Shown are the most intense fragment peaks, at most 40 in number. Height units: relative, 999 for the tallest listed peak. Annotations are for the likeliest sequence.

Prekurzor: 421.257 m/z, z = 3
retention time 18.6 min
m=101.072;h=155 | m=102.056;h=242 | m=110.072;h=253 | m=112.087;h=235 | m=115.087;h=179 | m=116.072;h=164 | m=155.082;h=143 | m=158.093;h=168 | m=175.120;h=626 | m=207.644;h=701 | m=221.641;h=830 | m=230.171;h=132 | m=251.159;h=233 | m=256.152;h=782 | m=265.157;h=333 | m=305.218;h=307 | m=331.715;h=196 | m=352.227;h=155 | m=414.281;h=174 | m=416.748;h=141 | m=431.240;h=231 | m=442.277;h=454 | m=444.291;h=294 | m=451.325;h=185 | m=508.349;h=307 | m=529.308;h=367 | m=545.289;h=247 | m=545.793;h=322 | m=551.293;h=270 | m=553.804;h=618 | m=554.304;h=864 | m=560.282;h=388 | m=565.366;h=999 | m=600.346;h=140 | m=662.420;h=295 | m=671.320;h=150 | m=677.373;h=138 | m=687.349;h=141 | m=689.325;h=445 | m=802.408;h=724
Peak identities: 451.325: y1 +K[+304.2071]; 508.349: y2 +G; 565.366: y3 +G; 662.420: y4 +P; 331.715: y4^2; 442.277: b1 +[+304.2071]-H; 221.641: b1^2; 529.308: b2 +S; 265.157: b2^2; 600.346: b3 +A; 256.152: b2-H2O^2; 414.281: a1; 110.072: imm(H); 305.218: whole tag
First choice: [+304.2071]-HSAPGGK[+304.2071], 99%
Mods: a TMTpro tag on the N-terminus and a TMTpro tag on K7
Monoisotopic mass: 1260.7436 Da
Share of listed intensity explained: 41%
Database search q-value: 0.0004
From protein: MAP7 domain-containing protein 2 (Map7d2, A2AG50)
Residues: 425-431
Species: Mus musculus

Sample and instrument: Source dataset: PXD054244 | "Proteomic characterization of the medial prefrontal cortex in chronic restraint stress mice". Taxonomy: Mus musculus. Conditions of this sample: material: medial prefrontal cortex. Proteins were subjected to digestion with trypsin. Instrument for these spectra: Orbitrap Fusion Lumos.